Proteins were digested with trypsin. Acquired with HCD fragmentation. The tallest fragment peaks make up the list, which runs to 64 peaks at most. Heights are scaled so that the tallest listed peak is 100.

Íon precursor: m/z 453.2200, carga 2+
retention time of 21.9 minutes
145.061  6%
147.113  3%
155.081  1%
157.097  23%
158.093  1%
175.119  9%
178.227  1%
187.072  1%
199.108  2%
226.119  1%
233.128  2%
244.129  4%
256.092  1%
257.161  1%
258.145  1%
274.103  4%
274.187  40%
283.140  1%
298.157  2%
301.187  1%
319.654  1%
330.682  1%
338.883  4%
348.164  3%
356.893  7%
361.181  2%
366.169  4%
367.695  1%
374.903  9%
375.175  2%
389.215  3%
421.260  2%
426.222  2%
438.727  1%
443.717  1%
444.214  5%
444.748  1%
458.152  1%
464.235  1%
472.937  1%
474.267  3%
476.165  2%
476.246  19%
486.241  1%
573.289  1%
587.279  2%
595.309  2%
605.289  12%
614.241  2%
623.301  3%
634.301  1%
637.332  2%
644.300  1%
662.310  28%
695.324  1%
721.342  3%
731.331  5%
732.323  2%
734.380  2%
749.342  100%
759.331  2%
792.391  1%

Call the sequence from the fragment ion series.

A neutral mass of 904.425 Da follows from the precursor at m/z 453.2200 with charge 2+.

The y ladder begins at 19.018 (water plus a proton) and is read from the C-terminus:
y1 175.119: +156.101 = R
y2 274.187: +99.068 = V
y3 389.215: +115.028 = D
y4 476.246: +87.031 = S
y5 605.289: +129.043 = E
y6 662.310: +57.021 = G
y7 749.342: +87.032 = S
Delta (MH+ - last y): 156.09 = a gap (could be R, or G + V, in either order)

For the b series, read from the N-terminus and start from a proton (1.007):
b 157.097: +156.090 = a gap (could be R, or G + V, in either order)
b 244.129: +87.032 = S

Result: {156.090}SGESDVR, incomplete where a mass is shown.

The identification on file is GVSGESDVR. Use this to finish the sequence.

- GV: calculated 156.090, observed 156.090
Calculated mass 904.425 Da; observed 904.425 Da.

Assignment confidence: 99%
Identified fragments: 175.119 = y1+; 274.187 = y2+; 389.215 = y3+; 476.246 = y4+; 605.289 = y5+; 662.310 = y6+; 749.342 = y7+; 375.175 = y7++; 157.097 = b2+; 244.129 = b3+; 158.093 = y1-NH3+; 257.161 = y2-NH3+; 587.279 = y5-H2O+; 644.300 = y6-H2O+; 366.169 = y7-H2O++; 226.119 = b3-H2O+; 283.140 = b4-H2O+; 614.241 = b7-H2O+; 444.214 = parent-H2O++; 145.061 = internal SG; 187.072 = internal GE; 256.092 = internal SGE-H2O; 274.103 = internal SGE
Likely also present: RQNSHPYLADR/3 at m/z 452.90, with 361.181 = y3+; 474.267 = y4+; 486.241 = b4+; 623.301 = b5+; 637.332 = y5+; 734.380 = y6+